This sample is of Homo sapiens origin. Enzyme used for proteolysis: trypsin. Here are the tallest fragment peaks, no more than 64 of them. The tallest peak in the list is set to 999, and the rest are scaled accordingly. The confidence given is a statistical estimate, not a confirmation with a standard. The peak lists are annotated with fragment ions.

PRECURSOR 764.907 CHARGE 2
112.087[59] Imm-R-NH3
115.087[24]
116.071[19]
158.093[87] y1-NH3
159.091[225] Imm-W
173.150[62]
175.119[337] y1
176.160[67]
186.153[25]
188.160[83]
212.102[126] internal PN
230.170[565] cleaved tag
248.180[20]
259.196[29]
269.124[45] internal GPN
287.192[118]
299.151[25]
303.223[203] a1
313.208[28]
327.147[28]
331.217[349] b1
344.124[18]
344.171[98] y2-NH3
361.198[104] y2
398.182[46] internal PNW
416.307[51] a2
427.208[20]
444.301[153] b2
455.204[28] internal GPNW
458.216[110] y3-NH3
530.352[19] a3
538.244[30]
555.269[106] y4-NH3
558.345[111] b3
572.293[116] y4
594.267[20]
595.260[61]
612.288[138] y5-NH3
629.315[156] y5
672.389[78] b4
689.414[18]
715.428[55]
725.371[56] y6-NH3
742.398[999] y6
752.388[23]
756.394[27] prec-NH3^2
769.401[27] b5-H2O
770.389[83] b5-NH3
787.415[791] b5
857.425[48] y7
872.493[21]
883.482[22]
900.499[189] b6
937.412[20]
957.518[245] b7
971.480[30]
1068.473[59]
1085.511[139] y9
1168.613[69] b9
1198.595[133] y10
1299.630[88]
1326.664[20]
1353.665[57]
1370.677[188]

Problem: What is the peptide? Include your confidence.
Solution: (tmt)-TLNNDLGPNWR - 0.99